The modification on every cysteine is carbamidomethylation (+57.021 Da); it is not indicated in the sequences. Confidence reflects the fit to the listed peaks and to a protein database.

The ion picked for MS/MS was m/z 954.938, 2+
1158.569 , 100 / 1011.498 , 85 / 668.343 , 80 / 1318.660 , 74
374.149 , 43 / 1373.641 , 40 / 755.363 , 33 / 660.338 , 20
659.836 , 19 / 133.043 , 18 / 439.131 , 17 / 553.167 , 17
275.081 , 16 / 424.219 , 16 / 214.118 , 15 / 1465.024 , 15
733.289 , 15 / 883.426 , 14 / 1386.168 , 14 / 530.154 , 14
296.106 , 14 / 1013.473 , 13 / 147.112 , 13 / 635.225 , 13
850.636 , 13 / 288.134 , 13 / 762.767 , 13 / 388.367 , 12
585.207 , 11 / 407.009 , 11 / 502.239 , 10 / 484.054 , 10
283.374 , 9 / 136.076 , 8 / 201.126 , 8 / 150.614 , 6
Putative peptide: VNCYDVFGAQSPFGGYK (high)
Mods: only the fixed ones | Calculated monoisotopic mass: 1907.8512 Da | Protein: Aldehyde dehydrogenase, mitochondrial (ALDH2, P05091) | Species: Homo sapiens | Observed mass: 1907.861 Da
Assigned peaks: y1 at 147.112, y4 at 424.219, y6 at 668.343, y7 at 755.363, y8 at 883.426, y10 at 1011.498, y11 at 1158.569, b2 at 214.118, b3 at 374.149, b5-NH3 at 635.225, b6-H2O at 733.289, int NC at 275.081, int CYD at 439.131, int NCYD at 553.167, imm. C(cam) at 133.043, imm. Y at 136.076

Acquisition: The sample was obtained from Homo sapiens. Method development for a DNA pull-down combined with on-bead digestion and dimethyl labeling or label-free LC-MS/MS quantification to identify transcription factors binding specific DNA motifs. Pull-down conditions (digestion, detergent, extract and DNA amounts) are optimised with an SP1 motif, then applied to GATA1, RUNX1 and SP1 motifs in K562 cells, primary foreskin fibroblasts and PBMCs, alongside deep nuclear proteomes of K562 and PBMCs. Conditions of this sample: material: peripheral blood mononuclear cell nuclear extract; treatment: none (nuclear proteome); extract: nuclear extract, FASP digest; method: label-free, SAX fractionation; fraction: SAX pH 6. Peptides were fragmented with HCD.